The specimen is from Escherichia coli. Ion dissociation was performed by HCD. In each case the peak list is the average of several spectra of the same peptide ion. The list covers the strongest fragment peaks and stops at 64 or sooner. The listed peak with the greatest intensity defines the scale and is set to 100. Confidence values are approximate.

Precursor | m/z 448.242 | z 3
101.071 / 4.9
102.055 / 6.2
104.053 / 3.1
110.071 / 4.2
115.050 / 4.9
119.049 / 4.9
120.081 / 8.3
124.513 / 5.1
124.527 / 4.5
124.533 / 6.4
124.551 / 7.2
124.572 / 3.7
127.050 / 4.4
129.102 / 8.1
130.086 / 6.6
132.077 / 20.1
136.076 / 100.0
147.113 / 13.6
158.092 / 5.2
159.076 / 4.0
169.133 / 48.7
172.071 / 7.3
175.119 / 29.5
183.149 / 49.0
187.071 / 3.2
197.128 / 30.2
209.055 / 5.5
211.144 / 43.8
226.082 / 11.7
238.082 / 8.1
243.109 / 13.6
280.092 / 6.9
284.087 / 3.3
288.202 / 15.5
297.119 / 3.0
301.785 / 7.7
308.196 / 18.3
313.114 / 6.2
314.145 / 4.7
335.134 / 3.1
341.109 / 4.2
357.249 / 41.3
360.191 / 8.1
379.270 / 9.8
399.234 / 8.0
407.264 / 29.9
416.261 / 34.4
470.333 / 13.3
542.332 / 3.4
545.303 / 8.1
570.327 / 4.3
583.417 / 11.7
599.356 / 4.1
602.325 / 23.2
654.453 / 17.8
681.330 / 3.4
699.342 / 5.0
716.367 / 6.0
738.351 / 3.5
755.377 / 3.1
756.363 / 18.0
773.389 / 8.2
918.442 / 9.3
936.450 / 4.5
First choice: PLPVYGN[Deamidated]GQQIR
Reliability: 90%
Could also be: PLPVYGNGQ[Deamidated]QIR, probability 5%
Modified residues: deamidation on N7
Calculated mass: 1341.7041 Da
Explained intensity: 59%
Annotated peaks (top candidate): 101.07 [imm(Q)] | 136.08 [imm(Y)] | 158.09 [y1-NH3] | 169.13 [int PV-CO] | 175.12 [y1] | 183.15 [a2] | 197.13 [int PV] | 211.14 [b2] | 288.20 [y2] | 308.20 [b3] | 314.15 [int GQQ] | 360.19 [int PVY] | 379.27 [a4] | 399.23 [y3-NH3] | 407.26 [b4] | 416.26 [y3] | 542.33 [a5] | 570.33 [b5] | 699.34 [y6-NH3] | 716.37 [y6] | 756.36 [y7-NH3] | 773.39 [y7] | 936.45 [y8]